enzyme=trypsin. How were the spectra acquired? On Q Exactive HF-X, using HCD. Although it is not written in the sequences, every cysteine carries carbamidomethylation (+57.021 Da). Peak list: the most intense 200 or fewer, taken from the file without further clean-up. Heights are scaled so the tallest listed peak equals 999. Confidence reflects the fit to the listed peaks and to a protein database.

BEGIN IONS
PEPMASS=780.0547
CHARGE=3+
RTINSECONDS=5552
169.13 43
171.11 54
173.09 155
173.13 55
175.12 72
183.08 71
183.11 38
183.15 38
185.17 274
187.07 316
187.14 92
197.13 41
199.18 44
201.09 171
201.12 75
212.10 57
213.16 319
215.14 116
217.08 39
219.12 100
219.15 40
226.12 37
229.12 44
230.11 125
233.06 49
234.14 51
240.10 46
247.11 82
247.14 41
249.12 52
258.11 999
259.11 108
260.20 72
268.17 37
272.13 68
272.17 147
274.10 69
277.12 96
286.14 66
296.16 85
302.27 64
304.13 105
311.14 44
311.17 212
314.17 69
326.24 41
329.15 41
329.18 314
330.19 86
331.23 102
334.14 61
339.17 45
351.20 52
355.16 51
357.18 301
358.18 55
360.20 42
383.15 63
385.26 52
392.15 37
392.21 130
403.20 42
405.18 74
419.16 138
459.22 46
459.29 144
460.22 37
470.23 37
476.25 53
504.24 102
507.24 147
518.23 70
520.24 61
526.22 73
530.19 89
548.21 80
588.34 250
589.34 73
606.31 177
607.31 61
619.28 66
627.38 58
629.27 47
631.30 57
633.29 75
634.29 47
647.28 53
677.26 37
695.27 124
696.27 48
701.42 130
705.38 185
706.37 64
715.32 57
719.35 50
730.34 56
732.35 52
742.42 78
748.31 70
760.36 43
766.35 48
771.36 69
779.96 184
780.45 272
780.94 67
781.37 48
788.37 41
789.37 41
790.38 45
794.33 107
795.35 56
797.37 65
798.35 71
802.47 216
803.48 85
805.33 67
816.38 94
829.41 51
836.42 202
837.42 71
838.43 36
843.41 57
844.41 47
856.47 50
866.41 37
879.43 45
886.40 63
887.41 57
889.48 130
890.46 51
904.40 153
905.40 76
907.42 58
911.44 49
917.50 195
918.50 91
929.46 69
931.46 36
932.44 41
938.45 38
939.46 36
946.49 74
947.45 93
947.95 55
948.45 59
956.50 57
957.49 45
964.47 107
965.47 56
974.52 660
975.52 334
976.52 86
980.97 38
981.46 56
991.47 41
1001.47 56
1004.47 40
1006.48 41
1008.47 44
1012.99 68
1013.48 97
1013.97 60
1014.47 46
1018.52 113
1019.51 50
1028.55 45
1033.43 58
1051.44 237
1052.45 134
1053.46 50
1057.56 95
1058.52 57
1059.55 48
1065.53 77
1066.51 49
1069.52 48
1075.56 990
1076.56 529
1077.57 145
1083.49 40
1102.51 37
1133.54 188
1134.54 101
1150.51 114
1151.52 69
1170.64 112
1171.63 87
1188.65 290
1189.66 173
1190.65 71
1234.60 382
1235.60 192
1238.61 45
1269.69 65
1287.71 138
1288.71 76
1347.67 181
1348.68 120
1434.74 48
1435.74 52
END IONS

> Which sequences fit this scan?
ADAVFEDGVM(ox)VLTGDTIEQAIK (99%)

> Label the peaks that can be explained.
int AV at 171.11, int VL-CO at 185.17, b2 at 187.07, int LT-CO at 187.14, int LT-H2O at 197.13, int VL at 213.16, int LT at 215.14, int DT at 217.08, int VM(ox)-CO at 219.12, int VF-CO at 219.15, a3 at 230.11, b3-H2O at 240.10, int VM(ox) at 247.11, int VF at 247.14, int FE-CO at 249.12, b3 at 258.11, b3 isotope at 259.11, y2 at 260.20, int DGV at 272.13, int TGD at 274.10, int FE at 277.12, int DAV at 286.14, int GVM(ox) at 304.13, int EQA-H2O at 311.14, int EQA at 329.15, a4 at 329.18, a4 isotope at 330.19, y3 at 331.23, b4-H2O at 339.17, b4 at 357.18, b4 isotope at 358.18, int M(ox)VL at 360.20, int GVM(ox)V at 403.20, int DGVM(ox) at 419.16, y4 at 459.29, a5 at 476.25, b5 at 504.24, y5 at 588.34, y5 isotope at 589.34, b6 at 633.29, b6 isotope at 634.29, y6 at 701.42, b7 at 748.31, y7 at 802.47, y7 isotope at 803.48, b8 at 805.33, b9-H2O at 886.40, b9 at 904.40, b9 isotope at 905.40, y8 at 917.50, y8 isotope at 918.50, y9-H2O at 956.50, y9-NH3 at 957.49, y9 at 974.52, y9 isotope at 975.52, y9 2nd isotope at 976.52, b10-H2O at 1033.43, b10 at 1051.44, b10 isotope at 1052.45, b10 2nd isotope at 1053.46, y10-H2O at 1057.56, y10 at 1075.56, y10 isotope at 1076.56, y10 2nd isotope at 1077.57, b11 at 1150.51, b11 isotope at 1151.52, y11-H2O at 1170.64, y11-H2O isotope at 1171.63, y11 at 1188.65, y11 isotope at 1189.66, y11 2nd isotope at 1190.65, y12 at 1287.71, y12 isotope at 1288.71, y13 at 1434.74, y13 isotope at 1435.74